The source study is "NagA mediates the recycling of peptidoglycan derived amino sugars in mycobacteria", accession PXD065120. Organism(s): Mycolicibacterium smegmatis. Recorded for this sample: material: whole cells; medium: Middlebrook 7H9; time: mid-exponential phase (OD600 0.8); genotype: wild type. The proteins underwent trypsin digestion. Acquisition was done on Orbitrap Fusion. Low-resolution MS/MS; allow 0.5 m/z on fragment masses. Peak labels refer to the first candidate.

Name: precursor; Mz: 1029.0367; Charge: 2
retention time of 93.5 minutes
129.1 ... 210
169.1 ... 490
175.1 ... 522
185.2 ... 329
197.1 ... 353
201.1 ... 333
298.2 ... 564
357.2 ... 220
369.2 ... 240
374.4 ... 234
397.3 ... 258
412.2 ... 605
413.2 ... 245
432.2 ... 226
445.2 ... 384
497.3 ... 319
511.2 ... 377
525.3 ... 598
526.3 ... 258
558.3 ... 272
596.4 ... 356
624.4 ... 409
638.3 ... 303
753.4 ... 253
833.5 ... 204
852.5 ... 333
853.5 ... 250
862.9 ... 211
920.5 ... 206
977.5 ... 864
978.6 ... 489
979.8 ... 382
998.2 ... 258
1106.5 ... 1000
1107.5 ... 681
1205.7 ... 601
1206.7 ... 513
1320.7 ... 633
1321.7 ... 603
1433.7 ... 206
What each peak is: y1 +R 175.1, y3 +QA 374.4, y4 +A 445.2, y5 +I 558.3, y8 +GFA 833.5, y9 +S 920.5, y10 +G 977.5, y11 +E 1106.5, y12 +V 1205.7, y13 +D 1320.7, y14 +L 1433.7, b2 +VP 197.1, b4 +AE 397.3, b5 +N 511.2, b6 +L 624.4, b8 +LD 852.5, y3-NH3 357.2, a2 169.1, a4 369.2, a6 596.4, y10+i 978.6, y11+i 1107.5, y12+i 1206.7, y13+i 1321.7
Leading candidate: VPAENLLDVEGSGFAIAQAR
Reliability: 99%
Other candidates: none found
Modifications: none
Theoretical neutral mass: 2056.0589 Da
Error: -0.0 ppm
Cleavages seen: 14 of 19
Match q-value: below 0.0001
Neutral mass: 2056.059 Da
Stretches of unproven order: V1-P2, A3-E4, G13-A15, Q18-A19